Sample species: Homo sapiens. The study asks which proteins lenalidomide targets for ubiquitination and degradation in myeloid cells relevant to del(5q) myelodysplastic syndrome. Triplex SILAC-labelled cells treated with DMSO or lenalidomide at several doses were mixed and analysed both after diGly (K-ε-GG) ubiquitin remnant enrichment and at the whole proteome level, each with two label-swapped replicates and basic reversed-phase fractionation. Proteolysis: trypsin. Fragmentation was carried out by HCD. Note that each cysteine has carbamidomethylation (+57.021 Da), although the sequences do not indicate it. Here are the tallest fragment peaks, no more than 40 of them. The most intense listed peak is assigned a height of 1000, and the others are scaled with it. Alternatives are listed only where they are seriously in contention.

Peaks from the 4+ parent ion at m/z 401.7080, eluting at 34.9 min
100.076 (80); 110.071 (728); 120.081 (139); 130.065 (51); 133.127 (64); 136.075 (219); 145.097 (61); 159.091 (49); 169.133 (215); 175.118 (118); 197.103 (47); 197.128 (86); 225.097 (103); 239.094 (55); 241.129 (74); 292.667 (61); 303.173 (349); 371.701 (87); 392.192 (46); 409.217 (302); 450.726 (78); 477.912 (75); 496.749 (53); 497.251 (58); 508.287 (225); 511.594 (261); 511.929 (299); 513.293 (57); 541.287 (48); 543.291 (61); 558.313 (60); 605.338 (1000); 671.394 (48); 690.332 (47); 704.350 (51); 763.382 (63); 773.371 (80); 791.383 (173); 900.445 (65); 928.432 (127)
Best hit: ATRPWYSHPVYAR, firm
Calculated monoisotopic mass: 1602.8055 Da | Mass error: -1.6 ppm | Share of listed intensity explained: 76% | Taxon: Homo sapiens | Precursor neutral mass: 1602.803 Da | Order taken from the database: R3-W5, Y6-S7, Y11-A12
Ion assignments:
* 175.12 = y(1)
* 409.22 = y(3)
* 508.29 = y(4)
* 605.34 = y(5)
* 303.17 = y(5)(2+)
* 371.70 = y(6)(2+)
* 496.75 = y(8)(2+)
* 477.91 = y(11)(3+)
* 511.59 = y(12)(3+)
* 392.19 = y(3)-17
* 145.10 = a(2)
* 169.13 = int PV-28
* 197.10 = int SH-28
* 197.13 = int PV
* 225.10 = int SH
* 497.25 = int HPVY
* 541.29 = int TRPW
* 110.07 = Imm-H
* 136.08 = Imm-Y
* 159.09 = Imm-W
* 511.93 = y(12)(3+) isotope